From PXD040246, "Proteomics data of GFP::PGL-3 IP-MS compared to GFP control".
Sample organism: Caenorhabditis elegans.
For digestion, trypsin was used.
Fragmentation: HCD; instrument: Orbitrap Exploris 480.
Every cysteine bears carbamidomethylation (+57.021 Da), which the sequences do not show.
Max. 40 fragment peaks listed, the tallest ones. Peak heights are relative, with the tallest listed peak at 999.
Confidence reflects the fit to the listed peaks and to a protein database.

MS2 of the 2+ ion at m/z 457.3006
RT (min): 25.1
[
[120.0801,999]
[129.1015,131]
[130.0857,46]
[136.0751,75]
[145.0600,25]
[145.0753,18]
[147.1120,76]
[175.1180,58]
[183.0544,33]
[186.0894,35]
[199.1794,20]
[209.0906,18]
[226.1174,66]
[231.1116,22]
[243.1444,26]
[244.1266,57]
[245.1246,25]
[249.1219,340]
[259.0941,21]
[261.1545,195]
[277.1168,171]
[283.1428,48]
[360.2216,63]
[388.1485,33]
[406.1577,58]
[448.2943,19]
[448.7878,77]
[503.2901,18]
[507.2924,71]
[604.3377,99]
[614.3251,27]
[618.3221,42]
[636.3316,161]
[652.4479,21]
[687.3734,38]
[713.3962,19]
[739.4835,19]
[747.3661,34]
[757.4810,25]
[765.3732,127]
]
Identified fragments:
  175.1180 y1
  757.4810 y7
  652.4479 b6
  739.4835 b7
  245.1246 y2-NH3
  448.2943 prec-H2O++
  448.7878 prec-NH3++
Top hit: RLVVALSR
Probability: 90%
Formula: C40H76N14O10
Intensity explained: 7%
Cleavages seen: 3 of 7
Neutral mass: 912.587 Da
Residues whose order the peaks leave open: L2-L6